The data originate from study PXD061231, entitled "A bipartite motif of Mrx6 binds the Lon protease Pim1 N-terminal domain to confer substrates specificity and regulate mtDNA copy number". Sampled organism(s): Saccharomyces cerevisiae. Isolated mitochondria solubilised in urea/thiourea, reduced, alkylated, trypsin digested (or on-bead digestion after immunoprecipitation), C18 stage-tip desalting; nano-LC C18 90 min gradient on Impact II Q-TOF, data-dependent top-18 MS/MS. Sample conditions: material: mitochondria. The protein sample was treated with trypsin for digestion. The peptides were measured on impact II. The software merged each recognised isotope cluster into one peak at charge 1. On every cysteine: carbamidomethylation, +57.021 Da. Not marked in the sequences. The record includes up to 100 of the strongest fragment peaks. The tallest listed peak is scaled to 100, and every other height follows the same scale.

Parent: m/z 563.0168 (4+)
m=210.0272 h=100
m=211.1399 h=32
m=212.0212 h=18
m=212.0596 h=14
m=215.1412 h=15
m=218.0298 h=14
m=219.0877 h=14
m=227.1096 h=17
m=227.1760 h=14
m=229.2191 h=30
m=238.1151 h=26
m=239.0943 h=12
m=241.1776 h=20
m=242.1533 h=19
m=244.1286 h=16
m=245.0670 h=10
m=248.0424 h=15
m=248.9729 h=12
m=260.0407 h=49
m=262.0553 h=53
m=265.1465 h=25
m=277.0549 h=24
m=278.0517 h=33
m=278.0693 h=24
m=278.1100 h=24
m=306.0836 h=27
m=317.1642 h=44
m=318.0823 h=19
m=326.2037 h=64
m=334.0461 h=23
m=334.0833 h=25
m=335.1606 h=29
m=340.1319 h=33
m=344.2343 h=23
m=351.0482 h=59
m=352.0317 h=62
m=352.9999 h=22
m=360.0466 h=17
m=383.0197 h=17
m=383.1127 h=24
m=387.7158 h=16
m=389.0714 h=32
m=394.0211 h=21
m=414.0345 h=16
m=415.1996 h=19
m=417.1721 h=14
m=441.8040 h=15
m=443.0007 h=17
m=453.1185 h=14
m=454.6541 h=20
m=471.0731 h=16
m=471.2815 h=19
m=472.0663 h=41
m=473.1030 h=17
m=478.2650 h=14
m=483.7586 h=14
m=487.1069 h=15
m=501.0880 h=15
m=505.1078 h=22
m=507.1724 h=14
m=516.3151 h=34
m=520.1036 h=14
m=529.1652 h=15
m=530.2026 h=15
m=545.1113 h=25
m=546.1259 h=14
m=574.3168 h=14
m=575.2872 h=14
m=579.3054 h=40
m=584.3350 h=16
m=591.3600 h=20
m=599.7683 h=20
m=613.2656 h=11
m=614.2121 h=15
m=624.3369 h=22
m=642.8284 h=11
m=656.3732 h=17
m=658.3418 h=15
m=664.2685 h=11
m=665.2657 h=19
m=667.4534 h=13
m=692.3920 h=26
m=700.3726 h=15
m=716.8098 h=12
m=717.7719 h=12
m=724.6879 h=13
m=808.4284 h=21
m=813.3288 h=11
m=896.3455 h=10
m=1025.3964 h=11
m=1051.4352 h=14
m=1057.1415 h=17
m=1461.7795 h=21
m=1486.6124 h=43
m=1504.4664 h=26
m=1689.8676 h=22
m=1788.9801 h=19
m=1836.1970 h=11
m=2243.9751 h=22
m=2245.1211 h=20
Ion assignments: 478.2650 -> y4, 613.2656 -> b12-NH3++, 692.3920 -> y6, 1486.6124 -> b14
Candidate sequences:
1. SAGLENSHVDMTEDAITALM[Oxidation]K, probability 60%
Observed mass: 2248.038 Da